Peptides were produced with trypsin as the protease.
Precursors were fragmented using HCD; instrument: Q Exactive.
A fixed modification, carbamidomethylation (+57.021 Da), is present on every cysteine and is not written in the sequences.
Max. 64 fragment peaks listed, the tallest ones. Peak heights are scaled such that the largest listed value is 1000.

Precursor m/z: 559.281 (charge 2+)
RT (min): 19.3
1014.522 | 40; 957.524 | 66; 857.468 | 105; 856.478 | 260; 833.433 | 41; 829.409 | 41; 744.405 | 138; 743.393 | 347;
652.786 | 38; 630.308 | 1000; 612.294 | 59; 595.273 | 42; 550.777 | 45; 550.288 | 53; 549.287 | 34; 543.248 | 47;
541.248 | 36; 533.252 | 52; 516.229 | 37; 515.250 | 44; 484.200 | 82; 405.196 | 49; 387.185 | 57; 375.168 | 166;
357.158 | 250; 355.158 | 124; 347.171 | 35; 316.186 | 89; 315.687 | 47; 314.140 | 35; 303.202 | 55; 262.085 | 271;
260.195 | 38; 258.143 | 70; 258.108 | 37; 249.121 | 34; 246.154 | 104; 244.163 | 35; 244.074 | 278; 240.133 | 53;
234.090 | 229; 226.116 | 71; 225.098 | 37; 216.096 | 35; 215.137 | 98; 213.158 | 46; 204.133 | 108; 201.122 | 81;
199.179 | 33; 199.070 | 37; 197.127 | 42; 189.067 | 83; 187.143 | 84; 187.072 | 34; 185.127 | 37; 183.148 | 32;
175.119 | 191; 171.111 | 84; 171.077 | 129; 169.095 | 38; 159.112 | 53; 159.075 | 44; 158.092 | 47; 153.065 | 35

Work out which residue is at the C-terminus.
Lysine, i.e. K.

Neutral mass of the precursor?
Neutral mass: 1116.547 Da; formula: (m/z − 1.00728) × 2.

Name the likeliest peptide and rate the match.
1. CTILPQEEK [very strong]

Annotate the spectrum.
630.308,y5
743.393,y6
244.074,b2-H2O
262.085,b2
856.478,y7
357.158,b3-H2O
234.090,a2
375.168,b3
355.158,int PQE
215.137,int TI
187.143,int TI-CO
484.200,int PQEE
226.116,int PQ
258.143,y2-H2O
957.524,y8
612.294,y5-H2O
387.185,y3-H2O
533.252,y4
405.196,y3
515.250,y4-H2O
197.127,int TI-H2O
516.229,y4-NH3
258.108,int QE
347.171,a3

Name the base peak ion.
The signal at m/z 630.308 is annotated y5: the last 5 residues (PQEEK), charge 1+.

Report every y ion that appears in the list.
y3, y4, y5, y6, y7 and y8.

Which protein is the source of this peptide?
alanine transaminase (LOC104244390, A0A1U7YH02, Nicotiana sylvestris), residues 518 to 526 (not unique: other genes encoding it, 4).

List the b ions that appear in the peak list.
b2 and b3.